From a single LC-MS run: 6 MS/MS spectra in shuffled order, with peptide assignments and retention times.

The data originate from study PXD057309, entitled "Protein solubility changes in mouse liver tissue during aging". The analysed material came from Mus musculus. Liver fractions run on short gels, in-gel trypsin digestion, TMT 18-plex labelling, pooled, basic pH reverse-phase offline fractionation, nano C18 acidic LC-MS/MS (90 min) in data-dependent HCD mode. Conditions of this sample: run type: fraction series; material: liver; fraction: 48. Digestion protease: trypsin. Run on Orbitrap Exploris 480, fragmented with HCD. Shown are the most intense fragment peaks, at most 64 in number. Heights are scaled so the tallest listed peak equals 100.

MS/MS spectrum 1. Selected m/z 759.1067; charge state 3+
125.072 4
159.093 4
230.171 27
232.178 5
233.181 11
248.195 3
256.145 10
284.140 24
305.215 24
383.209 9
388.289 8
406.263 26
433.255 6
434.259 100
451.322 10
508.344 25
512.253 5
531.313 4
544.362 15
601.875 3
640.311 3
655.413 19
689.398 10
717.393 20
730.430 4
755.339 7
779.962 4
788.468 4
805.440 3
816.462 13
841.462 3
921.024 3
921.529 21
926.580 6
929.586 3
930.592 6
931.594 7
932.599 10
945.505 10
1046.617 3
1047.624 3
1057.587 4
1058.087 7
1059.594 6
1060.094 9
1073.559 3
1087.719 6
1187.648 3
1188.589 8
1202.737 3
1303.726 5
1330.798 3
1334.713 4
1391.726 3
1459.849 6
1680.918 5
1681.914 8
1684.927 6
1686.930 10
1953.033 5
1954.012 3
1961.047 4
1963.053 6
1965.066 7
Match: [TMTpro]-EPWVEQDK[TMTpro]FGK[TMTpro]
Confidence: confident, 99%
Peak labels:
Imm-W 159.093
internal PW-CO 256.145
internal PW 284.140
cleaved tag 305.215
internal PWV 383.209
a1 406.263
b1 434.259
y1 451.322
y2 508.344
internal PWVE 512.253
b2 531.313
y4 2+ 544.362
y5 2+ 601.875
internal PWVEQ 640.311
y3 655.413
a3 689.398
b3 717.393
y7 2+ 730.430
internal PWVEQD 755.339
y8 2+ 779.962
a4 788.468
internal EQDK[TMTpro] 805.440
b4 816.462
y10 2+ 921.529
b5 945.505
b6 1073.559
y4 1087.719
b7 1188.589
y5 1202.737
y6 1330.798
y7 1459.849
RT: 43.9 min

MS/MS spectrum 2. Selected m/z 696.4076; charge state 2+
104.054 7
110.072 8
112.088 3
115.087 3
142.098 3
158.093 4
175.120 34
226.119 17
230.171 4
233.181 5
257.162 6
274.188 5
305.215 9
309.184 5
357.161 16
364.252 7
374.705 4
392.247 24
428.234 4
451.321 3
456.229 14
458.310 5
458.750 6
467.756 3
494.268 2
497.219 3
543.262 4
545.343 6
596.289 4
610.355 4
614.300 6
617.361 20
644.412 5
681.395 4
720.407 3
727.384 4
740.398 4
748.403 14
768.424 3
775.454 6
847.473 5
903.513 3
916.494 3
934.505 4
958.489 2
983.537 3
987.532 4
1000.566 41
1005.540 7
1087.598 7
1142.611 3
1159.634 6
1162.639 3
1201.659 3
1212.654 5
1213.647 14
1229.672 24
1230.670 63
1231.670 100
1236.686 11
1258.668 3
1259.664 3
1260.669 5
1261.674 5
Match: [TMTpro]-SPQMVSAIVR
Confidence: confident, 99%
Peak labels:
Imm-M 104.054
Imm-R-NH3 112.088
y1-NH3 158.093
y1 175.120
y2-NH3 257.162
y2 274.188
cleaved tag 305.215
internal PQM 357.161
a1 364.252
b1 392.247
internal PQMV 456.229
y4 458.310
internal PQMVS 543.262
y5 545.343
internal PQMVSA 614.300
b3 617.361
y6 644.412
a4 720.407
b4 748.403
y7 775.454
b5 847.473
y8 903.513
b6-H2O 916.494
b6 934.505
y9-NH3 983.537
b7-H2O 987.532
y9 1000.566
b7 1005.540
RT: 35.7 min

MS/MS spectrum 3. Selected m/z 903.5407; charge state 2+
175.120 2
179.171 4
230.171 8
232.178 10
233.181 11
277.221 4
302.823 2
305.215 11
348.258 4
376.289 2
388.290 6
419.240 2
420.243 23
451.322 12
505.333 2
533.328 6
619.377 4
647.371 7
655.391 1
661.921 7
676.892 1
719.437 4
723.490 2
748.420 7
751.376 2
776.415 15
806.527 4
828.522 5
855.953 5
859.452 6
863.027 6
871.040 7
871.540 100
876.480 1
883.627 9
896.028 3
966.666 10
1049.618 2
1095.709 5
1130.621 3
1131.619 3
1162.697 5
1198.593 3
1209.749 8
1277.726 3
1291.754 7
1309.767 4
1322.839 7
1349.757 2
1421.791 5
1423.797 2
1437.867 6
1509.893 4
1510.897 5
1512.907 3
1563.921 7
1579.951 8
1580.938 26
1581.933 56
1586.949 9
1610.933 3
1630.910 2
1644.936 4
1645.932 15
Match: [TMTpro]-DINEM[Oxidation]K[TMTpro]K[TMTpro]
Confidence: confident, 99%
Peak labels:
cleaved tag 305.215
b1 420.243
y1 451.322
a2 505.333
b2 533.328
a3 619.377
b3 647.371
a4 748.420
b4 776.415
b5-CH4SO 859.452
p-CH4SO 2+ 871.540
y2 883.627
y3-CH4SO 966.666
y4-CH4SO 1095.709
y5-CH4SO 1209.749
b6-CH4SO 1291.754
y6-CH4SO 1322.839
RT: 21.9 min

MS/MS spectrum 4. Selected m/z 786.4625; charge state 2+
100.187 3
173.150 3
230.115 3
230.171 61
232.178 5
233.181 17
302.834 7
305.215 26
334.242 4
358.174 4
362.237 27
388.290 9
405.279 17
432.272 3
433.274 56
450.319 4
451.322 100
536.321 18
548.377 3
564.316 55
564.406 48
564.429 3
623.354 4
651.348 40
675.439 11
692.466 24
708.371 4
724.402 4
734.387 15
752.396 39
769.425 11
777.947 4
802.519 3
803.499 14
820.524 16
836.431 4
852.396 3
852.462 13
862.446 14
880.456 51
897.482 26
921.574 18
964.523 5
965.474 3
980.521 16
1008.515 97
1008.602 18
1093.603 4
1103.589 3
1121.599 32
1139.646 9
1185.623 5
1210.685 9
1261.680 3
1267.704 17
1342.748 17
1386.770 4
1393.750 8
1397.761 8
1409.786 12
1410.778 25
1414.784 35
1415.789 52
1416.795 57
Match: [TMTpro]-GAMSTQQIK[TMTpro]
Confidence: confident, 99%
Peak labels:
internal TQ 230.115
cleaved tag 305.215
a1 334.242
internal TQQ 358.174
b1 362.237
a2 405.279
b2 433.274
y1 451.322
a3 536.321
b3 564.316
y2 564.406
a4 623.354
b4 651.348
y3-NH3 675.439
y3 692.466
a5 724.402
b5-H2O 734.387
b5 752.396
p-NH3 2+ 777.947
y4-H2O 802.519
y4-NH3 803.499
y4 820.524
a6 852.462
b6-H2O 862.446
b6 880.456
y5 921.574
a7 980.521
b7 1008.515
y6 1008.602
a8 1093.603
b8-H2O 1103.589
b8 1121.599
y7 1139.646
y8 1210.685
RT: 20.2 min

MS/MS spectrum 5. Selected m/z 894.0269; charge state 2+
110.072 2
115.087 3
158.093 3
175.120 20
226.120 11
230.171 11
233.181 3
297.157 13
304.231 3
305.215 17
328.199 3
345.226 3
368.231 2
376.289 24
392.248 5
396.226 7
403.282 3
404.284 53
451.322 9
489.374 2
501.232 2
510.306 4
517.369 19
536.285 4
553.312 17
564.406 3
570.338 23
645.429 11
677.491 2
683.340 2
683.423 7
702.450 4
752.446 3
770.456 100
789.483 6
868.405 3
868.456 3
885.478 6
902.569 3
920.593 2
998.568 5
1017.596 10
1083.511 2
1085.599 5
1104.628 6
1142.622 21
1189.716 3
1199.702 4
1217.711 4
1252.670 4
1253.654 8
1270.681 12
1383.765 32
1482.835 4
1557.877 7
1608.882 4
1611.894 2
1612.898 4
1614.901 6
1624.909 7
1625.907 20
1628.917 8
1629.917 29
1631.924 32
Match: [TMTpro]-VIQGSLDSLPQAVR
Confidence: confident, 99%
Peak labels:
y1-NH3 158.093
y1 175.120
internal PQ 226.120
internal PQA 297.157
cleaved tag 305.215
y3-NH3 328.199
y3 345.226
a1 376.289
internal PQAV 396.226
b1 404.284
a2 489.374
b2 517.369
y5-NH3 553.312
y5 570.338
b3 645.429
y6 683.423
b4 702.450
y7-H2O 752.446
y7 770.456
b5 789.483
y8-NH3 868.456
y8 885.478
b6 902.569
y9 998.568
b7 1017.596
y10 1085.599
b8 1104.628
y11 1142.622
a9 1189.716
b9-H2O 1199.702
b9 1217.711
y12-H2O 1252.670
y12-NH3 1253.654
y12 1270.681
y13 1383.765
RT: 56.2 min

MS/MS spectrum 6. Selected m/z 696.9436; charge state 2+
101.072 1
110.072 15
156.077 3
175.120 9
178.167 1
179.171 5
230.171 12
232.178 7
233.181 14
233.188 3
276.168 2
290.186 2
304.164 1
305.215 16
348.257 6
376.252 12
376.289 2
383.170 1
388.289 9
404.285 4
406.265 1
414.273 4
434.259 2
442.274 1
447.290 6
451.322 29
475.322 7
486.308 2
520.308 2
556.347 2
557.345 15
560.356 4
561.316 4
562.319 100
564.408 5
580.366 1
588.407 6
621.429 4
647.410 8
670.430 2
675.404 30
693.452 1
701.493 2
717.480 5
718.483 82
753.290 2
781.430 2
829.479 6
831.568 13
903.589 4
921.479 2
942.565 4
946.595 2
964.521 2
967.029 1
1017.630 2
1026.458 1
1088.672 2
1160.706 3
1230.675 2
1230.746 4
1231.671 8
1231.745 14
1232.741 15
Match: [TMTpro]-AADIPGLK[TMTpro]
Confidence: confident, 99%
Peak labels:
cleaved tag 305.215
a1 348.257
b1 376.252
b2 447.290
y1 451.322
b3 562.319
y2 564.408
y3 621.429
a4 647.410
b4 675.404
y4 718.483
b6 829.479
y5 831.568
b7 942.565
y6 946.595
y7 1017.630
RT: 40.5 min